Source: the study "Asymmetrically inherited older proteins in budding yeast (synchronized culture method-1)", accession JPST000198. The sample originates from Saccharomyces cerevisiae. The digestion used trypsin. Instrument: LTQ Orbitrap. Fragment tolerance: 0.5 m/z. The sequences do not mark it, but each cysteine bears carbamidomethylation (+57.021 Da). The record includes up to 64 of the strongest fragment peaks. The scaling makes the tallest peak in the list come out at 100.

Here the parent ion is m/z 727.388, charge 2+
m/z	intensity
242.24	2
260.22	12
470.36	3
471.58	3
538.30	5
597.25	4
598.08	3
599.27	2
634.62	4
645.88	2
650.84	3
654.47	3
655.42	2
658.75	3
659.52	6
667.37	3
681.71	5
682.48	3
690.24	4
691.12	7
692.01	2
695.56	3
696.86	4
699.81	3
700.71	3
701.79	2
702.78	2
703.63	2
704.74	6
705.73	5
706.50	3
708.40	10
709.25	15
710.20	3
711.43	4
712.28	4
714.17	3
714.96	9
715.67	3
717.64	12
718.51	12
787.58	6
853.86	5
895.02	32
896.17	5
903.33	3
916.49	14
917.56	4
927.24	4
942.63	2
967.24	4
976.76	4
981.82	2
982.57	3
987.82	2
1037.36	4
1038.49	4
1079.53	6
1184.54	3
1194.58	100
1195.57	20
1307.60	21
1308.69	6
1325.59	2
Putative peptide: LRELFQEYDIK (secure, 99%)
Formula: C67H104N16O20
Calculated monoisotopic mass: 1452.7613 Da
Matched intensity: 46%
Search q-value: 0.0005
Order not shown by the fragments: L1-R2, E3-F5
Interpreted peaks: y_2+ (260.22); y_4+ (538.30); y_5+ (667.37); y_9+ (1184.54); b_5+ (659.52); b_6+ (787.58); b_7+ (916.49); b_8+ (1079.53); b_9+ (1194.58); b_10+ (1307.60); b_7+ isotope (917.56); b_9+ isotope (1195.57); b_10+ isotope (1308.69)